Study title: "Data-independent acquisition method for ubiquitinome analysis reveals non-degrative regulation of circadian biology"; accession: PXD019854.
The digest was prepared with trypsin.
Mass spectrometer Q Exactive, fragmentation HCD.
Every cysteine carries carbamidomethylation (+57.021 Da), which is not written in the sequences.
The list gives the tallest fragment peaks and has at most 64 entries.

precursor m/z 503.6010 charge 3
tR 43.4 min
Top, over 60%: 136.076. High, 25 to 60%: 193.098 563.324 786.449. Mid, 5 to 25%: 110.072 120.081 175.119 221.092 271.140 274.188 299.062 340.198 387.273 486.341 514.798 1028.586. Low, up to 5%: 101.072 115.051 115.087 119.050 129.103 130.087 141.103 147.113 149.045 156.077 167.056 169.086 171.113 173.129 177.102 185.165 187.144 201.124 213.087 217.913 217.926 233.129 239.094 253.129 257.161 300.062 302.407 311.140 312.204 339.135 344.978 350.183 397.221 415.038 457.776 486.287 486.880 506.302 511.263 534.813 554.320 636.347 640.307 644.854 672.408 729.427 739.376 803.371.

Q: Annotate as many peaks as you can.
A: 175.119 y(1) +R; 274.188 y(2) +V; 387.273 y(3) +I; 486.341 y(4) +V; 672.408 y(6) +GE; 729.427 y(7) +G; 786.449 y(8) +G; 1028.586 y(9) +K(gg); 514.798 y(9)^2; 563.324 y(10)^2 +P; 644.854 y(11)^2 +Y; 221.092 b(2) +GY; 257.161 y(2)-17; 554.320 y(10)-18^2; 636.347 y(11)-17^2; 193.098 a(2); 115.051 internal GG; 312.204 internal PK(gg)-28; 340.198 internal PK(gg); 397.221 internal PK(gg)G; 511.263 internal PK(gg)GGG; 640.307 internal PK(gg)GGGE; 136.076 imm. Y

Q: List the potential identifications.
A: GYYPK(gg)GGGEVIVR
Probability: 99%
Alternatives: nothing close